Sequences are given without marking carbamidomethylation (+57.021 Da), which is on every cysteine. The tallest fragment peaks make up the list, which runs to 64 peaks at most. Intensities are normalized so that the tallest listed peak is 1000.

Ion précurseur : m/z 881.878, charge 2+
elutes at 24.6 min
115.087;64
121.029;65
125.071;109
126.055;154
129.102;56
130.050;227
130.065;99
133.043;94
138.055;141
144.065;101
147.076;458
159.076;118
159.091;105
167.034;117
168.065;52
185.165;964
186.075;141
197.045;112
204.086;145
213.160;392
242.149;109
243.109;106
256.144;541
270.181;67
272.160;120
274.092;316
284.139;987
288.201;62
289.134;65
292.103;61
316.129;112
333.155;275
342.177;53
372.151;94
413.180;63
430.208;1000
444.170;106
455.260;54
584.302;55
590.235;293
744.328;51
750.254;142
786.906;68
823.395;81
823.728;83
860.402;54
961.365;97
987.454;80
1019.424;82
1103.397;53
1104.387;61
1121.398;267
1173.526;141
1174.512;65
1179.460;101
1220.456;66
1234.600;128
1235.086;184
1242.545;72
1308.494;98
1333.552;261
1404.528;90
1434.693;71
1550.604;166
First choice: IVGGQECKDGECPWQ
Certainty: 99%
Modifications: only the fixed ones | Molecular formula: C73H111N21O26S2 | Explained intensity: 66% | Protein match: Coagulation factor X (F10, P00742) | Species: Homo sapiens | Neutral mass: 1761.741 Da | Stretches of unproven order: I1-V2, G4-Q5, K8-D9, G10-E11
Marked peaks:
115.087;64 unknown
121.029;65 unknown
125.071;109 unknown
126.055;154 unknown
129.102;56 unknown
130.050;227 y1-NH3
130.065;99 unknown
133.043;94 immonium C(cam)
138.055;141 unknown
144.065;101 unknown
147.076;458 y1
159.076;118 unknown
159.091;105 immonium W
167.034;117 unknown
168.065;52 unknown
185.165;964 a2
186.075;141 unknown
197.045;112 unknown
204.086;145 unknown
213.160;392 b2
242.149;109 unknown
243.109;106 int(GGQ)
256.144;541 int(PW-CO)
270.181;67 b3
272.160;120 unknown
274.092;316 unknown
284.139;987 int(PW)
288.201;62 unknown
289.134;65 int(CK)
292.103;61 unknown
316.129;112 y2-NH3
333.155;275 y2
342.177;53 int(VGGQ)
372.151;94 int(GGQE)
413.180;63 y3-NH3
430.208;1000 y3
444.170;106 int(CPW)
455.260;54 b5
584.302;55 b6
590.235;293 y4
744.328;51 b7
750.254;142 unknown
786.906;68 unknown
823.395;81 unknown
823.728;83 unknown
860.402;54 unknown
961.365;97 unknown
987.454;80 b9
1019.424;82 y8
1103.397;53 unknown
1104.387;61 unknown
1121.398;267 unknown
1173.526;141 b11
1174.512;65 unknown
1179.460;101 y9
1220.456;66 unknown
1234.600;128 unknown
1235.086;184 unknown
1242.545;72 unknown
1308.494;98 y10
1333.552;261 b12
1404.528;90 unknown
1434.693;71 unknown
1550.604;166 y13

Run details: The sample derives from Homo sapiens. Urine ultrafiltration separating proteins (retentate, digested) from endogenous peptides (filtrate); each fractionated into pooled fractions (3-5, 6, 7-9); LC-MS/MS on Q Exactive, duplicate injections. Conditions of this sample: material: urine; clinical group: healthy; extract: protein fraction (ultrafiltration retentate, digested); fraction: fraction 3-5; method: LC-MS/MS, Q Exactive. Note that fragmentation was by HCD.